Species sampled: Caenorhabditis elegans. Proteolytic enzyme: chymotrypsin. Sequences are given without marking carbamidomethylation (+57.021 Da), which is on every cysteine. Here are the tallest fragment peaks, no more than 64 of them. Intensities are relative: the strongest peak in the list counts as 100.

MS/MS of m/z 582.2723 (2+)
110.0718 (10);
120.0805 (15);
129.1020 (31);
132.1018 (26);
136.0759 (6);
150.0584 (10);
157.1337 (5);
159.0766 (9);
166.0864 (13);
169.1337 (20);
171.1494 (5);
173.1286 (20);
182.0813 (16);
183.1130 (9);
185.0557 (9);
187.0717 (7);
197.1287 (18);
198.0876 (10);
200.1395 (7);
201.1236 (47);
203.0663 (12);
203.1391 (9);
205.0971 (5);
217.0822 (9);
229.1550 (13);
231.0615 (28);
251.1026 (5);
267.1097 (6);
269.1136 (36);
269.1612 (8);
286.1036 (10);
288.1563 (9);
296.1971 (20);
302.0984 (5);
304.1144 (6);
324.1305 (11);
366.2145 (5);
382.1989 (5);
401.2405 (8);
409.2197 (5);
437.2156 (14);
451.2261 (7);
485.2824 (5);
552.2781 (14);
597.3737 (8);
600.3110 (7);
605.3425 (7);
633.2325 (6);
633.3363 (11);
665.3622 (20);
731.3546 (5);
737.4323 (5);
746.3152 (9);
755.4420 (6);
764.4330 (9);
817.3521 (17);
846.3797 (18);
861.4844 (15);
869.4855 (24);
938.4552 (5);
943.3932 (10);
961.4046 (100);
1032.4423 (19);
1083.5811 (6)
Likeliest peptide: GSALRDMDDAL
Confidence: 99%
Molecular formula: C46H78N14O19S
Monoisotopic mass: 1162.5288 Da
Matched intensity: 27%
Backbone bonds with an ion: 6 of 10
Species: Caenorhabditis elegans
Measured neutral mass: 1162.530 Da
Residues the ladder does not order: G1-R5
Fragment ions: y1 (132.1018); y2 (203.1391); b5 (485.2824); b6 (600.3110); b7 (731.3546); b8 (846.3797); b9 (961.4046); b10 (1032.4423); y7-H2O (817.3521); b3-H2O (198.0876); b9-H2O (943.3932); internal DDA (302.0984)